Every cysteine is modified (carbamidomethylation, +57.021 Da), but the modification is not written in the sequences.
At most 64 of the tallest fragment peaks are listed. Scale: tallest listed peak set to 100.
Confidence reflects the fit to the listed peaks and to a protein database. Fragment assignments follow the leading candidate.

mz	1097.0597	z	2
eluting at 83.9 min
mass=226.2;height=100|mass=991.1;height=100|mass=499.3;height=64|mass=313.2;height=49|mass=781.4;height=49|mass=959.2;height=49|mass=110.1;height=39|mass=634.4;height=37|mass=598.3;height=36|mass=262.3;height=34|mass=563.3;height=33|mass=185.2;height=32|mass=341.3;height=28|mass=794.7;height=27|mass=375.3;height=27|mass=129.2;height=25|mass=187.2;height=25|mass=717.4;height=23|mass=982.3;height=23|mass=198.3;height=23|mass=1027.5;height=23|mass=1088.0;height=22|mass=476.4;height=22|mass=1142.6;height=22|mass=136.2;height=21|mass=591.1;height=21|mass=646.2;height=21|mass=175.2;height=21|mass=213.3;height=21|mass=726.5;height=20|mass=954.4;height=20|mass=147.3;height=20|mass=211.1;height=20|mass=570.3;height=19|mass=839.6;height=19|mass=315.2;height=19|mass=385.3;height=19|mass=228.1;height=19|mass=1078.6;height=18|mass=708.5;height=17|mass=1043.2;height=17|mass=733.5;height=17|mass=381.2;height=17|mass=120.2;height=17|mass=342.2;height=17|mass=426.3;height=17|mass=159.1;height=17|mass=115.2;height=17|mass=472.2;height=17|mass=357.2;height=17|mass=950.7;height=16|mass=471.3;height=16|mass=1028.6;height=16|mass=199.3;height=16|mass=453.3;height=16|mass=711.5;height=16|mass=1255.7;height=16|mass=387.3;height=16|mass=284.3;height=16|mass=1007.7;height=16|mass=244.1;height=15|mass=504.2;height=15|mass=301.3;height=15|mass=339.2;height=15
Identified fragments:
991.1  y18^2+
781.4  y7
634.4  y6
262.3  y2
563.3  y5
185.2  a2
375.3  y3
129.2  y1-H2O
1027.5  y9
1088.0  p-H2O^2+
476.4  y4
1142.6  y10
213.3  b2
147.3  y1
120.2  Imm-F
1028.6  y9 isotope
711.5  b7
1255.7  y11
Candidate sequences: {"VLPQSGEVQLDFVM[Oxidation]ASTLDK": "almost certain, 99%"}
PTMs: oxidation on M14
Bond coverage: 12 of 19
From protein: Uncharacterized protein (SPN3US_0065, G5DEF8)
Residues: 38-57

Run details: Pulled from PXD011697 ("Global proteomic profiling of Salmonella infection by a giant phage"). The sample material stems from Salmonella phage SPN3US. Sample details: material: cells; medium: M9CA medium with glucose. Digestion of the proteins employed trypsin. The spectra were recorded on Orbitrap Fusion Lumos. Fragment tolerance: 0.5 m/z.